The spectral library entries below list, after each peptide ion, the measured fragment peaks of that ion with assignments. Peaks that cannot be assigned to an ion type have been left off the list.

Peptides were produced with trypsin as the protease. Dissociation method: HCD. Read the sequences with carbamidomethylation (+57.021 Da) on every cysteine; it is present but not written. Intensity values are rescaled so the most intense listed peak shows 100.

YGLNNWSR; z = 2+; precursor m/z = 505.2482
ion at 136.076, 100 <imm(Y)>
ion at 175.119, 9 <y1>
ion at 193.098, 8 <a2>
ion at 221.093, 12 <b2>
ion at 262.153, 9 <y2>
ion at 448.232, 8 <y3>
ion at 562.276, 12 <y4>
ion at 676.320, 25 <y5>
ion at 789.398, 14 <y6>
ion at 846.424, 38 <y7>
Confidence in the match: confident

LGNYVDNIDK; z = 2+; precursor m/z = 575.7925
ion at 129.102, 56 <y1-H2O>
ion at 130.087, 39 <y1-NH3>
ion at 136.076, 66 <imm(Y)>
ion at 143.118, 27 <a2>
ion at 147.113, 48 <y1>
ion at 171.113, 46 <b2>
ion at 200.141, 19 <internal-NI-CO>
ion at 228.135, 16 <internal-NI>
ion at 230.078, 16 <internal-DN>
ion at 250.120, 39 <internal-NY-CO>
ion at 262.143, 39 <y2>
ion at 278.115, 16 <internal-NY>
ion at 285.156, 56 <b3>
ion at 329.147, 18 <internal-VDN>
ion at 375.227, 23 <y3>
ion at 420.226, 19 <a4>
ion at 448.217, 14 <b4>
ion at 489.269, 36 <y4>
ion at 604.294, 73 <y5>
ion at 703.363, 100 <y6>
ion at 866.430, 45 <y7>
ion at 980.463, 38 <y8>
ion at 1020.461, 31 <y9-NH3>
ion at 1037.491, 81 <y9>
Confidence in the match: confident

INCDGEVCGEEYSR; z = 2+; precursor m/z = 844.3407
ion at 200.140, 14 <a2>
ion at 211.110, 12 <b2-NH3>
ion at 228.135, 35 <b2>
ion at 262.149, 11 <y2>
ion at 276.064, 13 <internal-CD>
ion at 333.087, 11 <internal-CDG>
ion at 388.170, 9 <b3>
ion at 425.218, 14 <y3>
ion at 462.128, 13 <internal-CDGE>
ion at 554.260, 13 <y4>
ion at 740.322, 34 <y6>
ion at 900.356, 100 <y7>
ion at 999.428, 55 <y8>
ion at 1128.456, 18 <y9>
ion at 1185.473, 53 <y10>
ion at 1300.522, 43 <y11>
ion at 1460.558, 32 <y12>
Confidence in the match: confident

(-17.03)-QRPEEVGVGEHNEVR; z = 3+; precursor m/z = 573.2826
ion at 175.120, 63 <y1>
ion at 274.188, 53 <y2>
ion at 327.670, 100 <y5++>
ion at 420.700, 71 <y7++>
ion at 494.239, 37 <b4>
ion at 517.272, 67 <y4>
ion at 567.275, 39 <prec-H2O+++>
ion at 623.277, 92 <b5>
ion at 654.333, 70 <y5>
ion at 722.360, 45 <b6>
ion at 722.830, 38 <b13++>
ion at 779.377, 81 <b7>
ion at 840.398, 91 <y7>
Confidence in the match: confident

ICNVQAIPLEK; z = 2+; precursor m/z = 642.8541
ion at 147.113, 26 <y1>
ion at 274.122, 32 <b2>
ion at 276.157, 11 <y2>
ion at 388.165, 15 <b3>
ion at 413.215, 10 <internal-NVQA>
ion at 486.293, 100 <y4>
ion at 599.377, 10 <y5>
ion at 634.334, 8 <prec-NH3++>
ion at 670.413, 12 <y6>
ion at 781.446, 11 <y7-NH3>
ion at 798.471, 18 <y7>
ion at 1011.589, 15 <y9>
Confidence in the match: confident